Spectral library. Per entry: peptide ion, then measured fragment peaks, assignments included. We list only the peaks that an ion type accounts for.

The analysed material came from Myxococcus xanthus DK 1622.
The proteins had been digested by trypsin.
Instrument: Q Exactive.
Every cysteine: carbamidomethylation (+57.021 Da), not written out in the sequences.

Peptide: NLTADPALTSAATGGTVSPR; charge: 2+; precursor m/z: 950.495
mz 169.098, rel_int 1017, label internal-PA
mz 200.139, rel_int 4683, label a2
mz 228.134, rel_int 4746, label b2
mz 272.171, rel_int 1642, label y2
mz 282.182, rel_int 646, label internal-PAL
mz 288.119, rel_int 594, label internal-TAD
mz 311.171, rel_int 2410, label b3-H2O
mz 329.182, rel_int 1486, label b3
mz 359.204, rel_int 633, label y3
mz 382.208, rel_int 1552, label b4-H2O
mz 497.233, rel_int 971, label b5-H2O
mz 673.365, rel_int 1174, label y7
mz 683.327, rel_int 613, label b7
mz 774.409, rel_int 1710, label y8
mz 796.412, rel_int 645, label b8
mz 845.454, rel_int 1912, label y9
mz 916.481, rel_int 1530, label y10
mz 1003.510, rel_int 2849, label y11
mz 1104.557, rel_int 4417, label y12
mz 1217.647, rel_int 1494, label y13
mz 1288.696, rel_int 648, label y14
mz 1385.738, rel_int 10000, label y15
mz 1500.766, rel_int 2142, label y16
mz 1571.807, rel_int 1394, label y17
Estimated probability: 99%